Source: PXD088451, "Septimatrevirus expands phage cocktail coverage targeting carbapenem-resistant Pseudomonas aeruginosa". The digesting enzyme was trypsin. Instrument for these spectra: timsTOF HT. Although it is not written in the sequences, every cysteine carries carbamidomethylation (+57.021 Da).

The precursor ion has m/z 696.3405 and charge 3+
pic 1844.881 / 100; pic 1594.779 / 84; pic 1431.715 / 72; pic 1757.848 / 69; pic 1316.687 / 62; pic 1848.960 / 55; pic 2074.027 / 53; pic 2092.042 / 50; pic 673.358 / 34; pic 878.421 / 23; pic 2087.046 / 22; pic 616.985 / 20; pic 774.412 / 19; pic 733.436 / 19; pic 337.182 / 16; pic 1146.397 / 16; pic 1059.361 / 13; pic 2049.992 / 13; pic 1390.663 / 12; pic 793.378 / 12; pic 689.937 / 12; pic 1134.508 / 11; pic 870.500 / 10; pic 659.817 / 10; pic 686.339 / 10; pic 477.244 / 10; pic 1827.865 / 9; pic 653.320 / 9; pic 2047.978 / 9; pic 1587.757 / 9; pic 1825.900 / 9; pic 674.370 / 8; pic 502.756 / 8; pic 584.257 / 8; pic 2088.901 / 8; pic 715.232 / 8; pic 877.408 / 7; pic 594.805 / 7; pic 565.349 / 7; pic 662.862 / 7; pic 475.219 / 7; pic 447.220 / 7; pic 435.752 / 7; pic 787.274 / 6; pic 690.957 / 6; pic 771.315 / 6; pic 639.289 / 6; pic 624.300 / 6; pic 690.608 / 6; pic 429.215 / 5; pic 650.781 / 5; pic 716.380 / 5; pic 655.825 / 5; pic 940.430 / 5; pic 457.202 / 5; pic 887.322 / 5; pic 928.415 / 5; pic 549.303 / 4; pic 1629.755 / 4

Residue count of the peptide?
17 residues.

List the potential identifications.
ELSYYDPWYHPAPALHK [firm, 99%]

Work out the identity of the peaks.
435.752	y8++
475.219	b4-H2O
565.349	y5
733.436	y7
771.315	b6
870.500	y8
1316.687	y11
1431.715	y12
1594.779	y13
1757.848	y14
1827.865	y15-NH3
1844.881	y15

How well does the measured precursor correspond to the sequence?
Theoretical m/z = 696.3389, thus error = +2.3 ppm.

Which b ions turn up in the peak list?
b6.

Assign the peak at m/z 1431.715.
The ion observed at m/z 1431.715 is y12. It represents the last 12 residues (DPWYHPAPALHK), charge 1+.